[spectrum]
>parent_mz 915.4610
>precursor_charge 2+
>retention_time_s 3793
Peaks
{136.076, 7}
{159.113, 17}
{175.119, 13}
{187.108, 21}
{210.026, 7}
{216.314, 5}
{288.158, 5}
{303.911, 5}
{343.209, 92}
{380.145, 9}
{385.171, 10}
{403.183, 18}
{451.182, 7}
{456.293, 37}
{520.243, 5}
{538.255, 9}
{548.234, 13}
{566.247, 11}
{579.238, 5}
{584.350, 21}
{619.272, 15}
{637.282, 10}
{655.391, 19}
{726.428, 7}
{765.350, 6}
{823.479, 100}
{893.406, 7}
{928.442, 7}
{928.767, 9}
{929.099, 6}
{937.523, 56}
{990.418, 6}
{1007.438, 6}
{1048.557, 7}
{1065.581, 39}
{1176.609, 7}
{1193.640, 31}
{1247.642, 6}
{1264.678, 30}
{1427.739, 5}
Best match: SVTDYAQQNPAAQLPAR
Certainty: 99%
Lower-ranked matches: none found
Modifications: none
Theoretical neutral mass: 1828.9068 Da
Precursor error: +0.4 ppm
Share of listed intensity explained: 93%
Source protein: Unconventional myosin-VI (Myo6, E9PVU0)
Protein's organism: Mus musculus
Neutral mass: 1828.907 Da
Residues the ladder does not order: S1-V2, P15-A16
Identified fragments: y8 at 823.479 | y3 at 343.209 | y9 at 937.523 | y10 at 1065.581 | y4 at 456.293 | y11 at 1193.640 | y12 at 1264.678 | b2 at 187.108 | y5 at 584.350 | y6 at 655.391 | b4 at 403.183 | a2 at 159.113 | b6-18 at 619.272 | b5-18 at 548.234 | y1 at 175.119 | b5 at 566.247 | b6 at 637.282 | b4-18 at 385.171 | TDY internal at 380.145 | a5 at 538.255 | immonium Y at 136.076 | b8 at 893.406 | TDYA internal at 451.182 | y11-17 at 1176.609 | y10-17 at 1048.557 | y7 at 726.428 | b9-17 at 990.418 | b7 at 765.350 | y12-17 at 1247.642 | b9 at 1007.438 | y13 at 1427.739 | b3 at 288.158

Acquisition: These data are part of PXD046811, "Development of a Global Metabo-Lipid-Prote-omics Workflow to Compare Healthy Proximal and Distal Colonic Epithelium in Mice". The sample material stems from Mus musculus. Sample conditions: genotype: wild type; health: healthy. Digestion enzyme: trypsin. Fragmentation: HCD; instrument: Q Exactive HF-X.